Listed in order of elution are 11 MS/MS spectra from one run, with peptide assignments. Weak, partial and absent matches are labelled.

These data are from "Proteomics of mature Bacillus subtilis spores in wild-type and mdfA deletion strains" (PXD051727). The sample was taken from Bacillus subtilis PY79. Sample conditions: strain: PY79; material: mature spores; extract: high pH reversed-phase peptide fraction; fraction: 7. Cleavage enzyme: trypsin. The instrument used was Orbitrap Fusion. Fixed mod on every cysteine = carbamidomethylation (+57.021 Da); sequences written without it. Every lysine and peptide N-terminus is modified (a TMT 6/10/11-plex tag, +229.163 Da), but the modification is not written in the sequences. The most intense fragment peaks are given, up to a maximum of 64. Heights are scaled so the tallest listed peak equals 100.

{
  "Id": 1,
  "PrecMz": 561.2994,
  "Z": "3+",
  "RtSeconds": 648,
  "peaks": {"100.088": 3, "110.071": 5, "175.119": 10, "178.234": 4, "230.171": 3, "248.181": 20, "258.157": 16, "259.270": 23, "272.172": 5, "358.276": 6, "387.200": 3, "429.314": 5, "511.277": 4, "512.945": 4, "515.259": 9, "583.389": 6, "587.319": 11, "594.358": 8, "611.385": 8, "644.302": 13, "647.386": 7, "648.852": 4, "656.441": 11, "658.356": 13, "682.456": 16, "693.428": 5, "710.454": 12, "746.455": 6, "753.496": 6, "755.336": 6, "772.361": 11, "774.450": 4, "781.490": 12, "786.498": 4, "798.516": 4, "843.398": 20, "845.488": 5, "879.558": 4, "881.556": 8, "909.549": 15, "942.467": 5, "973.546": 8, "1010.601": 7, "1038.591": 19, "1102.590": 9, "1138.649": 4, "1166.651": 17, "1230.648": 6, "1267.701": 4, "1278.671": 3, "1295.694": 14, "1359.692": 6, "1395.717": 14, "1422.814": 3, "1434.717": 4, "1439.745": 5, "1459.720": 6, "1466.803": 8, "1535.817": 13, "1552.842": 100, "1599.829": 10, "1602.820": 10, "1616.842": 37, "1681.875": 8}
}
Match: not identified

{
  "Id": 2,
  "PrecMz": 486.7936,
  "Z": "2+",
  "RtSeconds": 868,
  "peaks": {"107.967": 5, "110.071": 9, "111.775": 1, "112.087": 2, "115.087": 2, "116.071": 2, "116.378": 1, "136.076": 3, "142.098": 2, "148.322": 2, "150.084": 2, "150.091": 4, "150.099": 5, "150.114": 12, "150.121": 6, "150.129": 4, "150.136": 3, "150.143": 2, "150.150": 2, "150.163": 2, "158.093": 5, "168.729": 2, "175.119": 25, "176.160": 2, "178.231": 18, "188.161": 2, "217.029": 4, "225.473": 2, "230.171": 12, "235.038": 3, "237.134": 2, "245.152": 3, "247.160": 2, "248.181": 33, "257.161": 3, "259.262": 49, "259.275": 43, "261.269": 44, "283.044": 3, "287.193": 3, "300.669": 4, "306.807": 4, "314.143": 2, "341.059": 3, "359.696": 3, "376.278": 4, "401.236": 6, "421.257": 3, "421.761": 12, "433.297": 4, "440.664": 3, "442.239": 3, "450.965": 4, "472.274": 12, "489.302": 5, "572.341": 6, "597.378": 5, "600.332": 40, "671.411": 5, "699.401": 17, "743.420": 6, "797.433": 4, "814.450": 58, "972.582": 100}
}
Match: GNAQVVR - 80%; alternatively anything else - 20%
Explained peaks: 175.12 y1 +R, 287.19 b1 +G, 401.24 b2 +N, 472.27 b3 +A, 600.33 b4 +Q, 699.40 b5 +V, 158.09 y1-NH3, 257.16 y2-NH3, 572.34 a4, 671.41 a5, 972.58 p, 112.09 immonium R-NH3, 230.17 cleaved tag

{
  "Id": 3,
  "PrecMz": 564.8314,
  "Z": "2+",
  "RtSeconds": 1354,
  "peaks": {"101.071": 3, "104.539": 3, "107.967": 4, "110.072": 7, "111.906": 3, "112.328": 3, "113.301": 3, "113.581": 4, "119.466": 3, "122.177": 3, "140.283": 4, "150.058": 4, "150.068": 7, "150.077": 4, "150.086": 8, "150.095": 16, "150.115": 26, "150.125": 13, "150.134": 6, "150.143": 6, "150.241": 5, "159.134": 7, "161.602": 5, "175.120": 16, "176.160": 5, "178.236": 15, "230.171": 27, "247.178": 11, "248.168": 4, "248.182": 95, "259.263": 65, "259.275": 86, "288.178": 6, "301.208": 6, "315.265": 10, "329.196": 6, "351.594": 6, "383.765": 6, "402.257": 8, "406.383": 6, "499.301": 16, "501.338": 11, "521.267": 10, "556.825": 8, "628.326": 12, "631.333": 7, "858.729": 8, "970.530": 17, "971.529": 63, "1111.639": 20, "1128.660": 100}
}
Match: unknown

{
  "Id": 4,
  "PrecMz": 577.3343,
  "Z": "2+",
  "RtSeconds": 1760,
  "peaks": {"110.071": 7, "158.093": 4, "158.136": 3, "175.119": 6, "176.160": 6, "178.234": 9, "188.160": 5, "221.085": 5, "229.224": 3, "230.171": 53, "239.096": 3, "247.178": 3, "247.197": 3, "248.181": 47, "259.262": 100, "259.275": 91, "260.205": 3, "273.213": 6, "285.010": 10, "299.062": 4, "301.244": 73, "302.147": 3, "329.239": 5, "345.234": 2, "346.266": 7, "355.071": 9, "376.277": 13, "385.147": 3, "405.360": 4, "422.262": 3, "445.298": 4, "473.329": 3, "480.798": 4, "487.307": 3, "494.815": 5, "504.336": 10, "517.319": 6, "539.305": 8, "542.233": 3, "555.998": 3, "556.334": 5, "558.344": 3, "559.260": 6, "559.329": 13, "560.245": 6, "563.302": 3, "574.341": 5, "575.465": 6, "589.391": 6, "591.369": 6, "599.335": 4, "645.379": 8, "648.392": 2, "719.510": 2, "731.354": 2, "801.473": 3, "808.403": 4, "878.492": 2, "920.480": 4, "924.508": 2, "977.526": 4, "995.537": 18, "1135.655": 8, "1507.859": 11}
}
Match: EFGSAGK - 50%; alternatively anything else - 50%
Explained peaks: 376.28 y1 +K, 504.34 y3 +AG, 591.37 y4 +S, 648.39 y5 +G, 563.30 b3 +EFG, 487.31 y3-NH3, 574.34 y4-NH3, 230.17 cleaved tag

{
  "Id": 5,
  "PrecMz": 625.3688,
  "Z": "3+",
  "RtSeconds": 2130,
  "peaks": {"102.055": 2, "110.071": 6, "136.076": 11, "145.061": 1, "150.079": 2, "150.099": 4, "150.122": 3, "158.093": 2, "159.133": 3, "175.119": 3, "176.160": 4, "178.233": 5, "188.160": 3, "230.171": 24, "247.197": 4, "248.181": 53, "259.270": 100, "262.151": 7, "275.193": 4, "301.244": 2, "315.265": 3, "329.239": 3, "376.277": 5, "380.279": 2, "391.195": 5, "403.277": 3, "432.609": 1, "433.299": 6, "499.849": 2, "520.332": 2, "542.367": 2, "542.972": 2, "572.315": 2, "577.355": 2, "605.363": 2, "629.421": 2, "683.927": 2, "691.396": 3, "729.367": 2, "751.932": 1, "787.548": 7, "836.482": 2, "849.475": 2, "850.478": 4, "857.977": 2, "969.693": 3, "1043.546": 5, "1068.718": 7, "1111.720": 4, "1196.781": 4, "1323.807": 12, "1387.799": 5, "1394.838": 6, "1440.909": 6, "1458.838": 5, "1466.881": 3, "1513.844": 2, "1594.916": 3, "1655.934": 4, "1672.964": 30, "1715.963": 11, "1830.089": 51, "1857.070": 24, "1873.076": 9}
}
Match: unassigned

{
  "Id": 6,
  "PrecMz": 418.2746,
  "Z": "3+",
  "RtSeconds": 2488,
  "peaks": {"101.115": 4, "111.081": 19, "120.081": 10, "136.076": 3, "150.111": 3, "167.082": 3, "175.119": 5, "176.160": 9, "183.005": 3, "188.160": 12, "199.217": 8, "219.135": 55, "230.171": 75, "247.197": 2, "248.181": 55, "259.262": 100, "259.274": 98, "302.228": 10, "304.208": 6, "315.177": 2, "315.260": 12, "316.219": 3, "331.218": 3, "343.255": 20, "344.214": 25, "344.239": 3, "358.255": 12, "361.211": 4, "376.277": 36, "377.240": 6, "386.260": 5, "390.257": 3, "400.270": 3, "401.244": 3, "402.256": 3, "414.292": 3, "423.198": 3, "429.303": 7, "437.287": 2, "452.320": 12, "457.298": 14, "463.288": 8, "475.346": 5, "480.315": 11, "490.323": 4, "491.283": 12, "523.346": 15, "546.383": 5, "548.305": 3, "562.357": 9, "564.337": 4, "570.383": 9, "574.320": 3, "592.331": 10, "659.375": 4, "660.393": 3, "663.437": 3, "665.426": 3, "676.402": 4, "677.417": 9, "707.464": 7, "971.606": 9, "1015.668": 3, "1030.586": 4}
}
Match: NLIHAVK - 85%; alternatively anything else - 15%
Bond coverage: 6 of 6 | From protein: Poly(glycerol-phosphate) alpha-glucosyltransferase (tagE, P13484) | Taxon: Bacillus subtilis | Order taken from the database: none
Explained peaks: 376.28 y1 +K, 475.35 y2 +V, 546.38 y3 +A, 344.21 b1 +N, 457.30 b2 +L, 570.38 b3 +I, 390.26 y5-NH3(2+), 316.22 a1, 429.30 a2, 230.17 cleaved tag

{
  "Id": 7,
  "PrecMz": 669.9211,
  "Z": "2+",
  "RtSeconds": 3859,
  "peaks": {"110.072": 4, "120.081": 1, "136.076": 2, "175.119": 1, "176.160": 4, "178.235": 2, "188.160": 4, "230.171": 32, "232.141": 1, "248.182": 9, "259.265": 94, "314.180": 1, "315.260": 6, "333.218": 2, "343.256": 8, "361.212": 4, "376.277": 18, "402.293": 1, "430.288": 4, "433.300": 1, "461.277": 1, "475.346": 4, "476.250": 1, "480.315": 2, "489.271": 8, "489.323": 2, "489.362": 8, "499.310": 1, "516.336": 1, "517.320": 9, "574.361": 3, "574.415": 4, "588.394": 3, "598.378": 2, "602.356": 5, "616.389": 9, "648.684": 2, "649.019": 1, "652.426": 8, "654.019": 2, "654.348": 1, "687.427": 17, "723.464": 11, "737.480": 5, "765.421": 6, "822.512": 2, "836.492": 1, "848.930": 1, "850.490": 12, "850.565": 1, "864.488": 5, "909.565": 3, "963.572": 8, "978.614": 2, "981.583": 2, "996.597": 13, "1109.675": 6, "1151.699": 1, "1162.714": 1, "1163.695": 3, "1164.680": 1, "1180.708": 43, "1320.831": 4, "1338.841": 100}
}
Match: LSSVAYLK - 98%
Bond coverage: 7 of 7 | From protein: Uncharacterized glycosyltransferase YkoN (ykoN, C0SPB9) | Taxon: Bacillus subtilis | Order taken from the database: none
Explained peaks: 376.28 y1 +K, 489.36 y2 +L, 652.43 y3 +Y, 723.46 y4 +A, 909.57 y6 +SV, 996.60 y7 +S, 343.26 b1 +L, 430.29 b2 +S, 517.32 b3 +S, 616.39 b4 +V, 687.43 b5 +A, 850.49 b6 +Y, 963.57 b7 +L, 499.31 b3-H2O, 598.38 b4-H2O, 315.26 a1, 402.29 a2, 489.32 a3, 588.39 a4, 1338.84 p, 136.08 immonium Y, 230.17 cleaved tag

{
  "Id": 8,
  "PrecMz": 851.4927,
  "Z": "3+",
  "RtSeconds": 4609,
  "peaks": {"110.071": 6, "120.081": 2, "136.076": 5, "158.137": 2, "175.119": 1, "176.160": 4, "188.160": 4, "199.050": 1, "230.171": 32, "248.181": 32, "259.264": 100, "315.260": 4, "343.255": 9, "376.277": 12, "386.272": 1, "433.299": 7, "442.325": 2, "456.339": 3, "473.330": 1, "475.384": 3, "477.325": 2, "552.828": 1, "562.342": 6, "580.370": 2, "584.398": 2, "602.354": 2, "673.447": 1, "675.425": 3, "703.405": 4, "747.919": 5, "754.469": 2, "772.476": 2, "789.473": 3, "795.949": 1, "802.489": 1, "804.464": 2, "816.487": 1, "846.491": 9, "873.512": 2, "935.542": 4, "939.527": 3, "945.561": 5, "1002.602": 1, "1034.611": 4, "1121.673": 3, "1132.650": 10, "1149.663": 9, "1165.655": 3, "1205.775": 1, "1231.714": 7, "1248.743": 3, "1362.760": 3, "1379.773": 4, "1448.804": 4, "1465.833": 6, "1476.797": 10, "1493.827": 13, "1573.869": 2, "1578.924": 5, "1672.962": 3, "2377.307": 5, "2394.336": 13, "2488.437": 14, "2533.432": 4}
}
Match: no peptide assigned

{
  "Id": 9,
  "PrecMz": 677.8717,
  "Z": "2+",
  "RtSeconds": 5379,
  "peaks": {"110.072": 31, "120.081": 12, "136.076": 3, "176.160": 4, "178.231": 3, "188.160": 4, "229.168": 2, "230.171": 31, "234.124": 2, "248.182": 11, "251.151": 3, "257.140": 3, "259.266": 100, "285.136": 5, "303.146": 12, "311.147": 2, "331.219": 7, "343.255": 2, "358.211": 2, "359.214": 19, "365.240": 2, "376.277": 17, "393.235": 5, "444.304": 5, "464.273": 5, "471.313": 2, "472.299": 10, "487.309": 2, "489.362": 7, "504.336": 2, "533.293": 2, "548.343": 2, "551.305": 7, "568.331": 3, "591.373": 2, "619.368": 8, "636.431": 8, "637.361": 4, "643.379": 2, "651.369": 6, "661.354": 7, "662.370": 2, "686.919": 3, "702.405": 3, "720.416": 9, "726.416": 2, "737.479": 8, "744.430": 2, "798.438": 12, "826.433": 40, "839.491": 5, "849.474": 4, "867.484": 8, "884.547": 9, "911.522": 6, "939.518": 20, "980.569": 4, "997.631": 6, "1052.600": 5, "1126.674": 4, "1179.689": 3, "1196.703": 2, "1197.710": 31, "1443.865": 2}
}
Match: YASQFLLHF - 75%; alternatively anything else - 25%
Explained peaks: 303.15 y2 +HF, 393.24 b1 +Y, 464.27 b2 +A, 551.31 b3 +S, 826.43 b5 +QF, 939.52 b6 +L, 1052.60 b7 +L, 285.14 y2-H2O, 533.29 b3-H2O, 661.35 b4-H2O, 365.24 a1, 798.44 a5, 911.52 a6, 110.07 immonium H, 120.08 immonium F, 136.08 immonium Y, 230.17 cleaved tag
Another precursor seems to contribute: EIFTFLK (2+), giving 376.28 y1, 472.30 b2, 489.36 y2, 619.37 b3, 636.43 y3, 720.42 b4, 737.48 y4, 867.48 b5, 884.55 y5, 980.57 b6, 997.63 y6

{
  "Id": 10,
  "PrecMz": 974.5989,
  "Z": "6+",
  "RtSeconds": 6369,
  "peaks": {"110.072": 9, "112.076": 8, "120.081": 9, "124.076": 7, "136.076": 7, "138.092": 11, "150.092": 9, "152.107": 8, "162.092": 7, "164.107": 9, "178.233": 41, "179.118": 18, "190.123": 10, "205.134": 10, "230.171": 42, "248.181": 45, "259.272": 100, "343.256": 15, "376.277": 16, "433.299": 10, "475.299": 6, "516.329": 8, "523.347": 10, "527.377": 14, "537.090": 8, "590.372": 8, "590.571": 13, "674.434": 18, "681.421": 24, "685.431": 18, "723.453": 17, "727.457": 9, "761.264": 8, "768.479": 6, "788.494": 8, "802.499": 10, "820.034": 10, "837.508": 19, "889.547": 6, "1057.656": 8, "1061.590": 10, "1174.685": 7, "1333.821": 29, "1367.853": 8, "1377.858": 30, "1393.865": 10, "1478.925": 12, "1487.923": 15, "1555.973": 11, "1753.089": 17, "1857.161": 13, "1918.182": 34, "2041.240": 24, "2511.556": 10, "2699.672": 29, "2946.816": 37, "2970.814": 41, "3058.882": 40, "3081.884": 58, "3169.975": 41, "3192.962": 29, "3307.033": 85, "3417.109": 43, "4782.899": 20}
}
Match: unidentified

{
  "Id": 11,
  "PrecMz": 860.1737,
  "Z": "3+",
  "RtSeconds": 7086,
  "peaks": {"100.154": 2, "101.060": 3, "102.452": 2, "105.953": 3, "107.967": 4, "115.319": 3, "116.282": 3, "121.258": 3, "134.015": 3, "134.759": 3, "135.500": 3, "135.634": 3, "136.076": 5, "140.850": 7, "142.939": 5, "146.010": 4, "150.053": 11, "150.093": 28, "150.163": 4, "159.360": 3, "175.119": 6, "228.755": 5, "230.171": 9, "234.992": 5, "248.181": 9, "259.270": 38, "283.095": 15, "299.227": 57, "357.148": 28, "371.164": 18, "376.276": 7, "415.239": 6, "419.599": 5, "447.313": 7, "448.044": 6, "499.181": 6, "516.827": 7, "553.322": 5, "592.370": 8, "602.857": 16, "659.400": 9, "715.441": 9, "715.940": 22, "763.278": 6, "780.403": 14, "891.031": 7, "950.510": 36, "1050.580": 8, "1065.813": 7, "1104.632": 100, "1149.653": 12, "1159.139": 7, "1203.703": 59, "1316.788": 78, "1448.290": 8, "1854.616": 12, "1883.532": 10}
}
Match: unknown